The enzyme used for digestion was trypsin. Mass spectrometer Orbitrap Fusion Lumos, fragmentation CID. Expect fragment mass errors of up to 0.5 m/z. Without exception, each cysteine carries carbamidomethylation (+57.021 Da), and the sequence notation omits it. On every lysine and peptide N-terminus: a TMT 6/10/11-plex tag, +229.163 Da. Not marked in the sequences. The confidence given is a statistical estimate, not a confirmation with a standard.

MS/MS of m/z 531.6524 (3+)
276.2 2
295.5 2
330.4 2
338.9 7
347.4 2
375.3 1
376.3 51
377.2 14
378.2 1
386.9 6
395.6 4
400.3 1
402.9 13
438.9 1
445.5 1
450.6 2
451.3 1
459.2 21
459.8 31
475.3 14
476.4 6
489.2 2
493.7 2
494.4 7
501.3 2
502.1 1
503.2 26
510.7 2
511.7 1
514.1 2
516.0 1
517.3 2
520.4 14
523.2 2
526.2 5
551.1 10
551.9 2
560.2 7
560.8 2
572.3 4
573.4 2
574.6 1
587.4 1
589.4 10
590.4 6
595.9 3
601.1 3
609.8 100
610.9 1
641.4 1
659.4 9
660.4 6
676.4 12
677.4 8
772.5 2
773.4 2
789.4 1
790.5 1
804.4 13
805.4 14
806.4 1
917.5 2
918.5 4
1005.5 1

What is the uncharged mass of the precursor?
(m/z − 1.00728) × 3 = 1591.935 Da.

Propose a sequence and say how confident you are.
{"GLEFQISNVK": "99%"}

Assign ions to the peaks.
* 609.8 = b9++
* 376.3 = y1
* 503.2 = b7++
* 459.2 = y6++ or b6++
* 377.2 = y1 M+1
* 475.3 = y2
* 402.9 = b5++
* 804.4 = b5
* 676.4 = y4 or b4
* 589.4 = y3
* 659.4 = y4-NH3 or b4-NH3
* 572.3 = y3-NH3
* 501.3 = a3
* 573.4 = y3-NH3 M+1

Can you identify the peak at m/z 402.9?
At m/z 402.9: b5++, corresponding to the first 5 residues (GLEFQ), charge 2+.